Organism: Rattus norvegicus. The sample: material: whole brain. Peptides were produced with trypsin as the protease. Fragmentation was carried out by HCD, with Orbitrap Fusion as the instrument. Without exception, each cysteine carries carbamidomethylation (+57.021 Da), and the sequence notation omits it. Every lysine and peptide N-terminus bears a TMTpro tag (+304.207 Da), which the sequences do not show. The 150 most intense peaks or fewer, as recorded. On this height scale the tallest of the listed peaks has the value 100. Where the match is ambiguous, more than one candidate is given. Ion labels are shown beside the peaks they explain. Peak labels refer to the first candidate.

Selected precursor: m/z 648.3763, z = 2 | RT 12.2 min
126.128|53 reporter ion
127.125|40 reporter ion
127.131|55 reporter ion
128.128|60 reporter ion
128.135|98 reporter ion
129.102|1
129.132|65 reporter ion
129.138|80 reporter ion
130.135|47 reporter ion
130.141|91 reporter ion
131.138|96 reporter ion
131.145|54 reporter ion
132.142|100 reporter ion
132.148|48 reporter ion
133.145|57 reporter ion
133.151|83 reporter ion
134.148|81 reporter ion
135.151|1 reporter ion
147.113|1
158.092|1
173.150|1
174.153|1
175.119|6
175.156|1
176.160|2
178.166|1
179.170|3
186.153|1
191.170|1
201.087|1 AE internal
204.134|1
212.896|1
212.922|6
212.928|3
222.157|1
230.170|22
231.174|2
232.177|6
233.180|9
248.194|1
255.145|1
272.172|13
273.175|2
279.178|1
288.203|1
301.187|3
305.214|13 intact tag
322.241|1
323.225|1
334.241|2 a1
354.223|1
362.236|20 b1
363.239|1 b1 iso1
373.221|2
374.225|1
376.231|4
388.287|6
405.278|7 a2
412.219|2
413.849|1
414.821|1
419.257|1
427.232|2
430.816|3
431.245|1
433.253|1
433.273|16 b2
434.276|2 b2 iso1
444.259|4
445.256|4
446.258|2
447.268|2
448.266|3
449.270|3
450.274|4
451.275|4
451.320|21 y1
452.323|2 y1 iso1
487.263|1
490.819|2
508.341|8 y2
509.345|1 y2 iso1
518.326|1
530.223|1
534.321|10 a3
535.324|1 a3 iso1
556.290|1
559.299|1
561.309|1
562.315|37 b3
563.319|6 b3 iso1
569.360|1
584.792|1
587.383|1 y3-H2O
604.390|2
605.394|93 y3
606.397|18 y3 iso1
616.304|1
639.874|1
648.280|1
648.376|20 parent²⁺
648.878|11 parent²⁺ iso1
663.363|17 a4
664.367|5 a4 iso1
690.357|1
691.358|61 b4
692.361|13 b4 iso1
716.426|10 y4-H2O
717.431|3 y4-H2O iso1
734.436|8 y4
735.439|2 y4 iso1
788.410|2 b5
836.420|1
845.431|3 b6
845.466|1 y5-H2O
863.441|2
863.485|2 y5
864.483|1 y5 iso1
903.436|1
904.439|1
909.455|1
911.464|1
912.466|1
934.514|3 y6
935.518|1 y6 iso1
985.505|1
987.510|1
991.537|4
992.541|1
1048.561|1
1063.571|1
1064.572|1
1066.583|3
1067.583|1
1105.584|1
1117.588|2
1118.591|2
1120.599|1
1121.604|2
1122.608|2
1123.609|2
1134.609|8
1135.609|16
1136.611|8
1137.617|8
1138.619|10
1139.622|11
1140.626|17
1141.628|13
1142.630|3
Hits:
#1 GAEEPGK 0.99
PTMs: only the fixed ones; Monoisotopic mass: 1294.7378 Da; Error: +0.2 ppm; Bonds covered: 6 of 6; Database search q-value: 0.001; Taxon: Rattus norvegicus